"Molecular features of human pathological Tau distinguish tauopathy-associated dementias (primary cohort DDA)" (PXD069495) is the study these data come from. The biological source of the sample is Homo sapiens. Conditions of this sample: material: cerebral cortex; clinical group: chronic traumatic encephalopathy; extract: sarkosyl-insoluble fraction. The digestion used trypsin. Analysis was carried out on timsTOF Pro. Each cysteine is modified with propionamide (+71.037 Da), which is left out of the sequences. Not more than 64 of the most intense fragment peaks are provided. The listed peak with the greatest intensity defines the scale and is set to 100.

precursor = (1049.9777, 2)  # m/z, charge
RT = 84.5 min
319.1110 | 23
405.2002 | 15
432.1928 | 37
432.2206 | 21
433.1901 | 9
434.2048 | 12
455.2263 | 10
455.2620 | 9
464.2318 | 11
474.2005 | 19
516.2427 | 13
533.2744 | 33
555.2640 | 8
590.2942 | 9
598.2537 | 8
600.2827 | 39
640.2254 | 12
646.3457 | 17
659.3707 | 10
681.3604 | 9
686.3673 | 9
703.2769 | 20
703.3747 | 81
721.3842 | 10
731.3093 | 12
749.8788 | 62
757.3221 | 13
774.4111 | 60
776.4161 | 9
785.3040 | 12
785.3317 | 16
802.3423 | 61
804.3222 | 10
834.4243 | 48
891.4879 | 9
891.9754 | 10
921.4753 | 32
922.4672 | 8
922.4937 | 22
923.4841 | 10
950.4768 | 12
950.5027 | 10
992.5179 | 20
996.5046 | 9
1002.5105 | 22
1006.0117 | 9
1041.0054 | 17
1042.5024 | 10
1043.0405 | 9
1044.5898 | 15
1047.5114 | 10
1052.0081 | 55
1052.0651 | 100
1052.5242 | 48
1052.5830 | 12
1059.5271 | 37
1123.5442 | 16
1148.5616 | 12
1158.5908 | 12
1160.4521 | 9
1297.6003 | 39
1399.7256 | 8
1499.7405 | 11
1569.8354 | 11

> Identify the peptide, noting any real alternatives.
1) CALDDNVCMAFAGLTADAR | 99%

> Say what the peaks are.
mz,ion
703.3747,y7
802.3423,b7
774.4111,y8
1297.6003,y12
533.2744,y5
921.4753,y9
432.2206,y4
992.5179,y10
703.2769,b6
474.2005,b4
646.3457,y6
1123.5442,y11
516.2427,y5-NH3
785.3040,b7-NH3
1160.4521,b10-H2O

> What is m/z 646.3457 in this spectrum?
Ion: y6. m/z: 646.3457. Corresponds to the last 6 residues (LTADAR), charge 1+.

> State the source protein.
Proteasome subunit alpha type-7 (PSMA7, O14818), residues 63 to 81.